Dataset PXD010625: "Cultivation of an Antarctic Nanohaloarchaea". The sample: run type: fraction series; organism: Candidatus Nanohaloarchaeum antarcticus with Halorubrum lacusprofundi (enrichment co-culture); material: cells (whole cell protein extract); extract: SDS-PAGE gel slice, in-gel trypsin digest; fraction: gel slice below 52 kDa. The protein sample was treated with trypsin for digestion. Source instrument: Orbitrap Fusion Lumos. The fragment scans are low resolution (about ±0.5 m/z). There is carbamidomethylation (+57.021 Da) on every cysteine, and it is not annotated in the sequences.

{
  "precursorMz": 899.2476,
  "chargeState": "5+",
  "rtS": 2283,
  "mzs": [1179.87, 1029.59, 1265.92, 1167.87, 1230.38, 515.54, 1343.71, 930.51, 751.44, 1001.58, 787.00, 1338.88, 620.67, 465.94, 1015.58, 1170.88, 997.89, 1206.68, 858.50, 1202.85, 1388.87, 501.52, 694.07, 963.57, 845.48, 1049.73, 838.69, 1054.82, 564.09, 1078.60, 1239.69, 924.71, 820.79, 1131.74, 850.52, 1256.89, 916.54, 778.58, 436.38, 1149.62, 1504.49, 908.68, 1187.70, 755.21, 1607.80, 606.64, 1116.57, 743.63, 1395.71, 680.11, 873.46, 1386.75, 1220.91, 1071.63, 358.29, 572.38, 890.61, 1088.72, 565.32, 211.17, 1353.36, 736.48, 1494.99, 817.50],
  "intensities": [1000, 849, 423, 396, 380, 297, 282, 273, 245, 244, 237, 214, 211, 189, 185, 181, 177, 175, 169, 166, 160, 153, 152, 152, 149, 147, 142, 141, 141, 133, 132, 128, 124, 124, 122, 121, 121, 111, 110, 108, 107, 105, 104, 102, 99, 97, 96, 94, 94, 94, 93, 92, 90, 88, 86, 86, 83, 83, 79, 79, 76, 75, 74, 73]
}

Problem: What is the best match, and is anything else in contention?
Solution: IADIAHDHGVPLFVDNTFATPYLCRPLDHGADLVWESTTK (99%)

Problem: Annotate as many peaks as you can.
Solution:
y20++	1179.87
b10	1029.59
y22++	1265.92
y21++	1230.38
b10++	515.54
y12	1343.71
b9	930.51
y6	751.44
a10	1001.58
b12++	620.67
b9++	465.94
y11	1206.68
b13++	694.07
y8	963.57
a8	845.48
y18++	1049.73
b11++	564.09
y9	1078.60
b12	1239.69
y21+++	820.79
y7	850.52
y4	436.38
y10	1149.62
y26++	1504.49
b17++	908.68
b21++	1116.57
b14++	743.63
b8	873.46
b13	1386.75
b36+++	1353.36
b7	736.48

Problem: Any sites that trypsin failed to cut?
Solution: No.

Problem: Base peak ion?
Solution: m/z 1179.87 is labelled y20++, which refers to the last 20 residues (PYLCRPLDHGADLVWESTTK), charge 2+.

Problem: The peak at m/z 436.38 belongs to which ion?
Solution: The ion y4 accounts for m/z 436.38: the last 4 residues (STTK), charge 1+.

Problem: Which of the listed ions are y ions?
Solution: y4, y6, y7, y8, y9, y10, y11, y12, y18, y20, y21, y22 and y26.